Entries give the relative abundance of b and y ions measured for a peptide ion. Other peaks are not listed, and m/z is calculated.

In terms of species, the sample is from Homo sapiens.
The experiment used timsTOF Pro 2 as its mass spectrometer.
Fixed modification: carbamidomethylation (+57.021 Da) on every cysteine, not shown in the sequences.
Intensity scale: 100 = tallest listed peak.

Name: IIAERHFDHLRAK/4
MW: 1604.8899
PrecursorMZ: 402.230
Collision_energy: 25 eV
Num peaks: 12
312.701 78 y5++
487.335 33 y4+
512.278 70 y8++
590.328 63 y9++
624.394 42 y5+
654.850 64 y10++
690.368 100 y11++
739.421 32 y6+
867.484 34 b7+
886.489 34 y7+
1023.548 20 y8+
1119.569 51 b9+

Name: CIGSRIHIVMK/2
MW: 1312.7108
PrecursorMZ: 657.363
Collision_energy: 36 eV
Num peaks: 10
278.153 61 y2+
377.222 54 y3+
490.306 60 y4+
627.365 43 y5+
687.361 48 b6+
824.420 100 b7+
937.504 56 b8+
1036.572 8 b9+
1040.603 17 y9+
1167.613 28 b10+

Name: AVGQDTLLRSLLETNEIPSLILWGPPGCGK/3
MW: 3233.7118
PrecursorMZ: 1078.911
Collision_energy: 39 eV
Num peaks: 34
429.700 52 y8++
471.220 4 b5+
518.239 49 y5+
599.326 43 y11++
615.292 100 y6+
672.313 74 y7+
685.352 26 b7+
691.368 45 y13++
747.911 30 y14++
749.417 50 b14++
798.436 26 b8+
858.393 37 y8+
870.960 39 b16++
927.502 51 b17++
954.537 26 b9+
971.477 36 y9+
984.498 38 y18++
1019.544 28 b19++
1041.569 33 b10+
1076.086 36 b20++
1084.561 29 y10+
1132.628 29 b21++
1154.653 16 b11+
1189.171 36 b22++
1219.149 12 y22++
1267.737 23 b12+
1282.210 28 b23++
1310.721 33 b24++
1381.730 13 y13+
1382.757 31 y25++
1396.779 22 b13+
1440.270 17 y26++
1494.814 22 y14+
1544.810 52 b29++

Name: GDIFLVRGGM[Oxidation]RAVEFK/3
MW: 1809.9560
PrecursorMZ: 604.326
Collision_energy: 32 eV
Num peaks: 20
286.140 22 b3+
294.181 100 y2+
375.219 35 y6++
433.208 29 b4+
477.247 40 y8++
505.758 35 y9++
546.292 30 b5+
593.329 41 y5+
633.343 46 y11++
645.343 47 b12++
689.885 43 y12++
694.877 46 b13++
749.430 36 y6+
759.398 96 b14++
763.419 38 y13++
801.462 40 b7+
819.961 38 y14++
832.932 50 b15++
896.466 8 y7+
1062.540 18 b10+

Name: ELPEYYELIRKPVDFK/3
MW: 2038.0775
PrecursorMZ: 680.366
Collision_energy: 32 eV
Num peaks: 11
294.181 90 y2+
501.808 47 y8++
605.329 54 y5+
622.872 35 y10++
704.403 68 y11++
785.935 67 y12++
795.356 27 b6+
850.456 53 y13++
873.459 36 b14++
889.525 23 y7+
898.983 100 y14++

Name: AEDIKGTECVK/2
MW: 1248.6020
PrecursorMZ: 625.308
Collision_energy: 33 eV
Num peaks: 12
246.181 69 y2+
316.114 100 b3+
406.212 80 y3+
429.198 58 b4+
535.254 51 y4+
636.302 57 y5+
693.324 49 y6+
821.419 37 y7+
844.405 26 b8+
934.503 50 y8+
1004.435 76 b9+
1049.530 33 y9+

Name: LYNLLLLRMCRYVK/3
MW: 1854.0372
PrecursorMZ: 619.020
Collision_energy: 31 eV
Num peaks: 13
391.198 88 b3+
428.712 55 y6++
504.282 38 b4+
506.763 44 y7++
617.366 35 b5+
619.847 50 y9++
676.389 38 y10++
725.376 69 y5+
732.931 50 y11++
789.952 100 y12++
854.973 59 b13++
856.417 44 y6+
871.484 41 y13++

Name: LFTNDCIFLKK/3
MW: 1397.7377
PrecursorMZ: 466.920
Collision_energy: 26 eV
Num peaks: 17
261.160 84 b2+
268.184 43 y4++
388.292 30 y3+
404.741 100 y6++
519.276 61 y8++
535.360 49 y4+
569.800 99 y9++
591.277 13 b5+
626.823 94 b10++
643.334 69 y10++
648.444 82 y5+
751.308 55 b6+
808.475 66 y6+
864.392 43 b7+
923.502 48 y7+
1037.545 37 y8+
1138.593 27 y9+

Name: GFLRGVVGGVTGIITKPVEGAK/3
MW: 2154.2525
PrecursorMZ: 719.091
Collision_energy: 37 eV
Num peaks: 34
275.171 43 y3+
364.719 49 y7++
404.214 35 y4+
422.245 48 b9++
471.785 43 y9++
474.282 44 b4+
522.303 44 b11++
550.814 45 b12++
556.837 38 y11++
600.335 27 y6+
607.356 41 b13++
607.361 40 y12++
630.372 32 b6+
663.898 39 b14++
685.406 23 y14++
713.917 56 y15++
714.422 32 b15++
728.430 32 y7+
729.441 34 b7+
826.996 19 b17++
829.478 84 y8+
843.484 30 b9+
876.530 43 b18++
941.051 19 b19++
942.552 34 b10+
942.562 100 y9+
1005.081 38 b21++
1043.600 13 b11+
1055.646 20 y10+
1100.621 29 b12+
1112.667 17 y11+
1213.705 53 b13+
1213.715 17 y12+
1326.789 17 b14+

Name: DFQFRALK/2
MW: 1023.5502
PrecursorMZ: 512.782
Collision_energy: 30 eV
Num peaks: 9
263.103 33 b2+
391.161 29 b3+
487.335 21 y4+
634.404 39 y5+
694.331 18 b5+
762.462 100 y6+
765.368 46 b6+
878.452 37 b7+
909.531 10 y7+

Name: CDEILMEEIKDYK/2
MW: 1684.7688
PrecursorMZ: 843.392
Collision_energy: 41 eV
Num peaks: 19
276.065 55 b2+
310.176 39 y2+
405.107 100 b3+
425.203 21 y3+
518.192 53 b4+
553.298 19 y4+
631.276 41 b5+
666.382 50 y5+
762.316 40 b6+
795.425 34 y6+
891.359 24 b7+
924.467 18 y7+
1020.401 37 b8+
1055.508 58 y8+
1133.485 38 b9+
1168.592 48 y9+
1281.676 19 y10+
1376.607 41 b11+
1410.719 11 y11+